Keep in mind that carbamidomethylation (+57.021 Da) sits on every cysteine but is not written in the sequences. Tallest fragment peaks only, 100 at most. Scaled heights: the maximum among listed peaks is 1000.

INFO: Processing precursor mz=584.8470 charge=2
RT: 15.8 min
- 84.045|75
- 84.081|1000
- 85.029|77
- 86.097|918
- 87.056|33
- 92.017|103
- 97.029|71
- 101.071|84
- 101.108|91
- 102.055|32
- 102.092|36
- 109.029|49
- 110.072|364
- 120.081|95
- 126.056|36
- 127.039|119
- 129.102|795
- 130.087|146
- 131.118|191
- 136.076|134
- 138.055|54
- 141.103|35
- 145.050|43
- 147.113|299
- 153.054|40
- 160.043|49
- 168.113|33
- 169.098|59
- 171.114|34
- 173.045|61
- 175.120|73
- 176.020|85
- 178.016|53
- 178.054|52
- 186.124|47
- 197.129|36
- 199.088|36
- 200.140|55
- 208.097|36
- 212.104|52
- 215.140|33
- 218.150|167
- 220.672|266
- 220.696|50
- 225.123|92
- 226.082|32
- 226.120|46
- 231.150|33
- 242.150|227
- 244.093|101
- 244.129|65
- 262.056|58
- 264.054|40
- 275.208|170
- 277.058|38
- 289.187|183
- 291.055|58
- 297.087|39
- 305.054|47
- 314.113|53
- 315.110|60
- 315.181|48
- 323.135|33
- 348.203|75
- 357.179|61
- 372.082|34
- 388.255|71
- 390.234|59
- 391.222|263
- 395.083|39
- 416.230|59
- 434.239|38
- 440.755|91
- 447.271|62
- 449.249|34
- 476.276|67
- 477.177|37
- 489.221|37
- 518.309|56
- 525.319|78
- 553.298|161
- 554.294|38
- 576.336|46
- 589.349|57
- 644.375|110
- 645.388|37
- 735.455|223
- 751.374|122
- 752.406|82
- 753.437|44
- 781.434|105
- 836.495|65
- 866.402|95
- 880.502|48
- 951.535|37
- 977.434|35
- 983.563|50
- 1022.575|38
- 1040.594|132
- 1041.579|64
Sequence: KGFTPLHVAAK
ID confidence: high, 99%
Modifications: none
Elemental formula: C55H89N15O13
Theoretical neutral mass: 1167.6764 Da
Matched intensity: 61%
Backbone bonds with an ion: 9 of 10
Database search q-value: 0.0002
Neutral mass: 1167.679 Da
Ions assigned:
84.08	immonium K-NH3
86.10	immonium L/I
101.11	a1
110.07	immonium H
120.08	immonium F
129.10	y1-H2O
130.09	y1-NH3
147.11	y1
168.11	b2-H2O
169.10	b2-NH3
186.12	b2
200.14	y2-H2O
218.15	y2
242.15	int. VAA
289.19	y3
315.18	b3-H2O
348.20	int. PLH
388.26	y4
391.22	b7++
416.23	b4-H2O
434.24	b4
440.76	b8++
447.27	int. PLHV
449.25	int. TPLH
476.28	b9++
518.31	int. PLHVA
525.32	y5
576.34	prec-NH3++
589.35	int. PLHVAA
644.38	b6
735.46	y7
753.44	a7
781.43	b7
836.50	y8
880.50	b8
951.54	b9
983.56	y9
1022.58	b10
1040.59	y10

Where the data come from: Protease used: trypsin. Fragmentation by HCD; spectra measured on Q Exactive HF.